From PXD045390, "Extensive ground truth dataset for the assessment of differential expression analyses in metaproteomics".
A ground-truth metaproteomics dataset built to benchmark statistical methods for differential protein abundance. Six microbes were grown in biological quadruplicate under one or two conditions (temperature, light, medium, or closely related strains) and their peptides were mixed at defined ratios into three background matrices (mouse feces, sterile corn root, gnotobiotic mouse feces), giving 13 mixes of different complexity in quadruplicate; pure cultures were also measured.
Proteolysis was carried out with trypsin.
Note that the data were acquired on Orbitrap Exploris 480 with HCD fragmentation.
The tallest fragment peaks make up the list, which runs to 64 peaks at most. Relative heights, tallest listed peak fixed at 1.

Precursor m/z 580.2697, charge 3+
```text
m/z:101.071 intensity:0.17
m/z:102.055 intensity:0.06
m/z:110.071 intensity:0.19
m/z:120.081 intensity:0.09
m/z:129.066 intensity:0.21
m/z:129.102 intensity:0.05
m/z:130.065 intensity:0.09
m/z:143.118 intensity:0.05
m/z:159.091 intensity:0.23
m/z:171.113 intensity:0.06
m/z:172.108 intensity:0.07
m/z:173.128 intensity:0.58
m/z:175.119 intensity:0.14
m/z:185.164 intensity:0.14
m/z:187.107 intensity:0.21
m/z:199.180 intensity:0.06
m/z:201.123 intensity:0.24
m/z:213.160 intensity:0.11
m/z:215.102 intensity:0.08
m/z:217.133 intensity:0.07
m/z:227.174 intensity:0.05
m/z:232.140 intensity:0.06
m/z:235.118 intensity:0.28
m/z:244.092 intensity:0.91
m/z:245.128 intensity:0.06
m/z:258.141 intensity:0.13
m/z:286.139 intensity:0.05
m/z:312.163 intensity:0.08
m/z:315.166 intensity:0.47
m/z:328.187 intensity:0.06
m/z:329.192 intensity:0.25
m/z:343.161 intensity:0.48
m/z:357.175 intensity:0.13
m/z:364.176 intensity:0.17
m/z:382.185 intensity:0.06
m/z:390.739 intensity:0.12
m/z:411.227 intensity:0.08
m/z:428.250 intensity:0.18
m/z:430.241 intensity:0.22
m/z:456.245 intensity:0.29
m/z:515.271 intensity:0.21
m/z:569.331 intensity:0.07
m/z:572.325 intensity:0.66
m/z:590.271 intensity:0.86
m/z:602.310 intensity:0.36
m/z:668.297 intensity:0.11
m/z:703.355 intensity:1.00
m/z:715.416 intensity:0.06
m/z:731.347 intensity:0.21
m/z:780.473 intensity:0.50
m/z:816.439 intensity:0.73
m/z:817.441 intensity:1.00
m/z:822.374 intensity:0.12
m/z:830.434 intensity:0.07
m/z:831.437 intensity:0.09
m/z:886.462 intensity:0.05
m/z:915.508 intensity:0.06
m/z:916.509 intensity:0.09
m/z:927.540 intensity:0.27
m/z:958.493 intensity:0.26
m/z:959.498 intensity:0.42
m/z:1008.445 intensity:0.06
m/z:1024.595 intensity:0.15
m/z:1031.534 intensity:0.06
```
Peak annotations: E immonium 102.055, H immonium 110.071, W immonium 159.091, a2+ 173.128, y1+ 175.119, b2+ 201.123, y2+ 232.140, y4++ 258.141, y6-H2O++ 357.175, y4+ 515.271, y5+ 602.310, b6+ 668.297, y6+ 731.347, b8+ 822.374, b9+ 1008.445
Rank 1: LSSHNEPGWESPWGR, high, 99%
Mods: none; Formula: C77H107N23O24; Calculated mass: 1737.7859 Da; Share of listed intensity explained: 20%; Residues whose order the peaks leave open: L1-S2, S3-E6, P7-G8, P12-W13